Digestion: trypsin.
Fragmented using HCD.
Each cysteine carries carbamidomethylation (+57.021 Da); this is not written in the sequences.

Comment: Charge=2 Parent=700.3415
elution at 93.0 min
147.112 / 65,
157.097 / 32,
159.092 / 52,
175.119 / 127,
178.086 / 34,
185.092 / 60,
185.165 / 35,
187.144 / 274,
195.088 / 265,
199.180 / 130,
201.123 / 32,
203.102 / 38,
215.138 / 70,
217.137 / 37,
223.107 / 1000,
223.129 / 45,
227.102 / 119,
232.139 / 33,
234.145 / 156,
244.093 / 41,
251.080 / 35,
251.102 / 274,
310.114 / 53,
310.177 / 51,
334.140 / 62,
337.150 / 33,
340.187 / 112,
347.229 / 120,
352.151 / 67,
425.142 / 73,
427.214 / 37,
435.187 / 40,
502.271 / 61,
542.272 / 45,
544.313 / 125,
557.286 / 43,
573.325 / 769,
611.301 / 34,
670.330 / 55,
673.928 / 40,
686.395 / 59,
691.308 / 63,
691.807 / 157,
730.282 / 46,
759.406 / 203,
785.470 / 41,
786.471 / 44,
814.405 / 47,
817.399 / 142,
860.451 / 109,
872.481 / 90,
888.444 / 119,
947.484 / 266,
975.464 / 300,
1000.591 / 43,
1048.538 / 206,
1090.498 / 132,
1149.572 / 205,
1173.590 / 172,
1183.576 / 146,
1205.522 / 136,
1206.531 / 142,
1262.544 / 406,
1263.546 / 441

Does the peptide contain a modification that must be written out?
No, none to report.

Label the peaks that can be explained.
147.11 y1; 234.15 y2; 347.23 y3; 573.33 y5; 759.41 y6; 860.45 y7; 947.48 y8; 1048.54 y9; 1149.57 y10; 251.10 b2; 352.15 b3; 334.14 b3-H2O; 435.19 b4-H2O; 223.11 a2; 185.09 int(TT-H2O); 201.12 int(LS); 203.10 int(TT); 227.10 int(PE); 340.19 int(PEL); 159.09 imm. W

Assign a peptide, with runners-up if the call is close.
SYTTSTWPELSK, probability 99%

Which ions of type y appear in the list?
y1, y2, y3, y5, y6, y7, y8, y9 and y10.

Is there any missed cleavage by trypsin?
Missed sites: 0.

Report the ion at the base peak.
m/z 223.107 corresponds to a2, i.e. the first 2 residues (SY), charge 1+, minus CO.